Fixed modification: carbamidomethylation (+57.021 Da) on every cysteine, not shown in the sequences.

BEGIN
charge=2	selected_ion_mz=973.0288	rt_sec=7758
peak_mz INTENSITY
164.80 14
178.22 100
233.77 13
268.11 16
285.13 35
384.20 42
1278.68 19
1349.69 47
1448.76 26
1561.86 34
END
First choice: FHVLVASQDFVESVLVR [90%]
Modified residues: none
Explained intensity: 59%
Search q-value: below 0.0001
Order not fixed by the main ion series: F1-H2, S7-R17
Peak assignments:
  285.13 b2
  384.20 b3
  1278.68 y11
  1349.69 y12
  1448.76 y13
  1561.86 y14

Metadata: Sample organism: Homo sapiens. Sample conditions: material: retinal pigment epithelium, organelle-enriched fraction; clinical group: no AMD (Minnesota Grading System stage 1). The protease used was trypsin. Instrument used: Orbitrap Fusion Lumos.